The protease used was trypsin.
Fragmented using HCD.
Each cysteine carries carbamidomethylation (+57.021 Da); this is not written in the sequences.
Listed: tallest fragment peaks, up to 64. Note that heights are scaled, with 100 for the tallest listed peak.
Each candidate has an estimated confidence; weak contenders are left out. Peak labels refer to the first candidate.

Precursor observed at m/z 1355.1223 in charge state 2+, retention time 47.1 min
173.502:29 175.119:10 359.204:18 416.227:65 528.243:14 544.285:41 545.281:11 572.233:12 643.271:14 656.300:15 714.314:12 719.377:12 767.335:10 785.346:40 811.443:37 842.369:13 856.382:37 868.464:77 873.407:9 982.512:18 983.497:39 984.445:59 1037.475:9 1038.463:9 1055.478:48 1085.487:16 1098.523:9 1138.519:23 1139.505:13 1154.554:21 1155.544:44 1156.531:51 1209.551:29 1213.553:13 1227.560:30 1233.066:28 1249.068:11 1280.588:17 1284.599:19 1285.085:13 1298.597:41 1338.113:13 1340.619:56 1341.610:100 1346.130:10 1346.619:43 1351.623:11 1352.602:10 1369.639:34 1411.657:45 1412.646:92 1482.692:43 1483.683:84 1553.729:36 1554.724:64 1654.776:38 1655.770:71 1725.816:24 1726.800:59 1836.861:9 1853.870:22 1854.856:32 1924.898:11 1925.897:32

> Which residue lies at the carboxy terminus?
Arginine (R)

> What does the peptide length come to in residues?
A total of 30 residues.

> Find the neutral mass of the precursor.
2708.230 Da [(m/z − 1.00728) × 2].

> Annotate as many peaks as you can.
175.119 = y1, 359.204 = y3, 416.227 = y4, 544.285 = y5, 811.443 = y8, 868.464 = y9, 982.512 = y10, 1154.554 = y12, 1340.619 = y14, 1411.657 = y15, 1482.692 = y16, 1553.729 = y17, 1654.776 = y18, 1725.816 = y19, 1853.870 = y20, 1924.898 = y21, 528.243 = b7, 656.300 = b8, 785.346 = b9, 856.382 = b10, 984.445 = b11, 1055.478 = b12, 1156.531 = b13, 1227.560 = b14, 1298.597 = b15, 1369.639 = b16, 1836.861 = y20-NH3, 767.335 = b9-H2O, 1037.475 = b12-H2O, 1138.519 = b13-H2O, 1139.505 = b13-NH3, 1209.551 = b14-H2O, 1280.588 = b15-H2O, 1351.623 = b16-H2O, 1352.602 = b16-NH3, 1346.130 = precursor-H2O 2+, 1346.619 = precursor-NH3 2+, 1554.724 = y17 isotope, 1655.770 = y18 isotope

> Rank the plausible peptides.
* AAAAGGEQEAQATAAAGEGDNGPGLQGPSR (confidence 99%)

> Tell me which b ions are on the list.
b7, b8, b9, b10, b11, b12, b13, b14, b15 and b16.

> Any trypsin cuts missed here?
Missed cleavages: none.

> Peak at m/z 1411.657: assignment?
The peak at m/z 1411.657 comes from y15, that is, the last 15 residues (AGEGDNGPGLQGPSR), charge 1+.